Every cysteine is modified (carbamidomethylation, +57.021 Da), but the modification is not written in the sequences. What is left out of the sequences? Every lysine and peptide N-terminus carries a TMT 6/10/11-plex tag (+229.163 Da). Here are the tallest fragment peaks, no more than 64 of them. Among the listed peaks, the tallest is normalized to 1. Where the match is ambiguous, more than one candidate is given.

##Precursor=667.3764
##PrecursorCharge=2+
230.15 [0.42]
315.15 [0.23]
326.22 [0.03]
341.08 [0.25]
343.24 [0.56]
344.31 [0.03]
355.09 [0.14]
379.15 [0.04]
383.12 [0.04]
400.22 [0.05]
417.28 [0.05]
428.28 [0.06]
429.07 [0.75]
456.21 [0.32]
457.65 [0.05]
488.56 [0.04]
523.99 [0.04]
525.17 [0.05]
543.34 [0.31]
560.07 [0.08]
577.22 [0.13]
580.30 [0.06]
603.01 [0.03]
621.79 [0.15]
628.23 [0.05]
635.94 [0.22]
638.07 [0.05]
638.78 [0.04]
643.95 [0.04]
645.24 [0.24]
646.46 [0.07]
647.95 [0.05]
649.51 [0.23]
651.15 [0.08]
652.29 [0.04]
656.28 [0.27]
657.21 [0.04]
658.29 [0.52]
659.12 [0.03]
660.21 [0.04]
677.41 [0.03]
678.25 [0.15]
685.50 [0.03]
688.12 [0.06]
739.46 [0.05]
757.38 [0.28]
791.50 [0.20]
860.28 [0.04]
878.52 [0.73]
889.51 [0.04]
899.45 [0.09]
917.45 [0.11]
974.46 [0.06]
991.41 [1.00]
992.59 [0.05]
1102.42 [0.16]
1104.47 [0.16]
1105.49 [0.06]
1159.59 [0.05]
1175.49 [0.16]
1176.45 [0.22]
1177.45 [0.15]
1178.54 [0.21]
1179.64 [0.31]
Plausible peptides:
1) ILSLTCGQGR, almost certain
From protein: Transcription elongation factor SPT6 (SPT6, P23615); Residues: 750-759; Organism: Saccharomyces cerevisiae; Measured neutral mass: 1332.738 Da; Order not shown by the fragments: G7-Q8
Assignments: a1 at 315.15 | b1 at 343.24 | y4-17 at 400.22 | y4 at 417.28 | a2 at 428.28 | b2 at 456.21 | b3-18 at 525.17 | b3 at 543.34 | y5-17 at 560.07 | y5 at 577.22 | b4 at 656.28 | b4 isotope at 657.21 | precursor-18^2 at 658.29 | y6-18 at 660.21 | y6 at 678.25 | b5-18 at 739.46 | b5 at 757.38 | y7 at 791.50 | y8-18 at 860.28 | y8 at 878.52 | a6 at 889.51 | b6-18 at 899.45 | b6 at 917.45 | y9 at 991.41 | y9 isotope at 992.59 | b8 at 1102.42 | b9 at 1159.59

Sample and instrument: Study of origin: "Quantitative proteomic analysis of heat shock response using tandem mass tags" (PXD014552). The sample was prepared from Saccharomyces cerevisiae. Yeast proteome changes during the heat shock response were quantified with TMT 2-plex labelling to assess the precision of peptide-level quantitation using multinotch MS3. Each labelled mix combines two conditions, was fractionated by basic-pH reversed-phase chromatography, and was analysed as a series of fractions; three such experiments were run. Experimental condition: run type: fraction series; method: TMT 2-plex, multinotch SPS-MS3, Orbitrap Fusion; fraction: super-fraction 1. Fragment m/z values are accurate only to about 0.5.